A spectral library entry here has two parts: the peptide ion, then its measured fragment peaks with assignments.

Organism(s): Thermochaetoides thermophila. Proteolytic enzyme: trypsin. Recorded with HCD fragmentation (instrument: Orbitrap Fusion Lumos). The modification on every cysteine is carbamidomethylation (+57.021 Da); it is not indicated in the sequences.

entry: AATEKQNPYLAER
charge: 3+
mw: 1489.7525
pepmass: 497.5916
ms2:
- [186.12, 795]
- [214.12, 252]
- [226.12, 35, "b3-H2O+"]
- [233.13, 50]
- [235.12, 38]
- [240.13, 38]
- [261.12, 28]
- [285.16, 80]
- [370.21, 31]
- [374.70, 100, "y6++"]
- [375.20, 191, "y3+"]
- [444.30, 107]
- [462.55, 45]
- [479.24, 27]
- [488.28, 357, "y4+"]
- [535.76, 98]
- [539.25, 27]
- [559.80, 47, "y9++"]
- [567.76, 140]
- [571.28, 234]
- [603.28, 237]
- [606.80, 1000]
- [625.79, 33]
- [630.29, 34]
- [638.80, 750]
- [651.35, 116, "y5+"]
- [660.37, 27]
- [661.32, 101]
- [674.85, 73, "y11++"]
- [693.32, 141]
- [708.33, 27]
- [722.40, 40]
- [726.34, 29, "b7-NH3+"]
- [743.37, 137, "b7+"]
- [748.40, 173, "y6+"]
- [759.44, 45]
- [786.39, 36]
- [862.44, 53, "y7+"]
- [866.46, 28]
- [990.50, 60, "y8+"]
Probability correct: 99%

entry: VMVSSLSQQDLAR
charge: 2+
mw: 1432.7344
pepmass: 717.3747
ms2:
- [185.09, 152]
- [199.18, 152]
- [201.12, 282]
- [203.12, 535, "a2+"]
- [228.13, 122]
- [230.10, 194]
- [231.12, 561, "b2+"]
- [235.14, 296]
- [240.13, 133]
- [258.09, 278]
- [258.14, 222]
- [263.14, 304]
- [285.13, 251]
- [289.10, 182]
- [303.18, 138]
- [306.16, 245]
- [347.23, 261]
- [376.22, 139]
- [384.20, 158]
- [386.15, 501]
- [431.24, 172]
- [440.25, 255]
- [449.71, 162]
- [494.26, 186]
- [517.34, 132]
- [602.33, 214, "y5+"]
- [682.84, 389]
- [699.43, 166]
- [726.33, 144]
- [730.39, 152, "y6+"]
- [817.42, 639, "y7+"]
- [852.40, 197]
- [930.50, 247, "y8+"]
- [987.51, 410]
- [989.46, 130]
- [1017.54, 380, "y9+"]
- [1050.51, 904]
- [1104.57, 1000, "y10+"]
- [1185.55, 162]
- [1203.64, 441, "y11+"]
Probability correct: 99%

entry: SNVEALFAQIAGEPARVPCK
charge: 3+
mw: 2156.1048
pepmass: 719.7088
ms2:
- [185.06, 99, "b2-NH3+"]
- [200.10, 225, "int AQ"]
- [202.08, 1000, "b2+"]
- [229.12, 70, "int VE"]
- [240.10, 61]
- [250.12, 120]
- [256.13, 156]
- [300.16, 75, "int VEA"]
- [301.15, 229, "b3+"]
- [311.13, 83]
- [313.19, 63, "int AQI"]
- [332.20, 97, "int ALF"]
- [347.17, 134, "int FAQ"]
- [404.20, 270, "y3+"]
- [430.19, 55, "b4+"]
- [460.25, 73, "int LFAQ"]
- [484.20, 63, "b5-NH3+"]
- [501.23, 86, "b5+"]
- [542.78, 80, "y10++"]
- [663.35, 63, "y12++"]
- [698.87, 197, "y13++"]
- [772.41, 296, "y14++"]
- [798.90, 56]
- [827.45, 626, "y7+"]
- [828.95, 287, "y15++"]
- [864.47, 310, "y16++"]
- [927.50, 97]
- [928.51, 117]
- [928.99, 319, "y17++"]
- [956.49, 62]
- [978.53, 86, "y18++"]
- [1013.52, 550, "y9+"]
- [1084.56, 775, "y10+"]
- [1127.61, 90]
- [1140.62, 63]
- [1160.63, 70]
- [1197.64, 393, "y11+"]
- [1324.74, 67]
- [1325.70, 133, "y12+"]
- [1396.73, 150, "y13+"]
Probability correct: 99%

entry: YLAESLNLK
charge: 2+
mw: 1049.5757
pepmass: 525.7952
ms2:
- [185.13, 13, "int LA"]
- [201.09, 18, "int AE"]
- [228.13, 12, "int LN"]
- [249.16, 724, "a2+"]
- [260.20, 23, "y2+"]
- [277.15, 227, "b2+"]
- [288.12, 16, "int AES"]
- [315.17, 24, "int SLN"]
- [348.19, 27, "b3+"]
- [357.21, 28, "y3-NH3+"]
- [374.24, 62, "y3+"]
- [383.19, 12]
- [487.32, 31, "y4+"]
- [497.24, 11]
- [515.25, 27]
- [574.36, 141, "y5+"]
- [600.33, 14]
- [610.32, 12]
- [611.30, 11]
- [628.33, 37]
- [685.39, 21, "y6-H2O+"]
- [703.40, 172, "y6+"]
- [756.42, 23, "y7-H2O+"]
- [757.41, 16, "y7-NH3+"]
- [774.43, 1000, "y7+"]
- [887.52, 155, "y8+"]
Probability correct: 99%